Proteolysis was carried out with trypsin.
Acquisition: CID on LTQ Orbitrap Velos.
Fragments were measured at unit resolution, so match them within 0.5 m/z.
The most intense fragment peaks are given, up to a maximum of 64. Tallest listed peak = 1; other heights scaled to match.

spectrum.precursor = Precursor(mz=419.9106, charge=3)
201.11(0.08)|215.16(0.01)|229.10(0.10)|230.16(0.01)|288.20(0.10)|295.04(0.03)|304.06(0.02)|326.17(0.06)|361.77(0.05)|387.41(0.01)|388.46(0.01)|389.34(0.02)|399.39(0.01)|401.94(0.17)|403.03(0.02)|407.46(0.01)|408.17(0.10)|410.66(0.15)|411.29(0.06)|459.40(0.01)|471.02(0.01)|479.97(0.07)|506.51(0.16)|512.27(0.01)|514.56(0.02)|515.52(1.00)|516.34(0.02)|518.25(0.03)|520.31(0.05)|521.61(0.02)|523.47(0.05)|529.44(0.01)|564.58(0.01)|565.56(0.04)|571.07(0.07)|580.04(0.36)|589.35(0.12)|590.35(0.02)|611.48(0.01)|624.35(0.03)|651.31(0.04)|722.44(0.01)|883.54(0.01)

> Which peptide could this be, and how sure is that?
  VEAVRDEALKK: 0.99

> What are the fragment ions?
{"201.11": "a2", "229.10": "b2", "295.04": "y5++", "479.97": "y8++", "506.51": "y9-H2O++", "515.52": "y9++", "580.04": "y10++"}

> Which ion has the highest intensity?
It is y9++ at m/z 515.52: the last 9 residues (AVRDEALKK), charge 2+.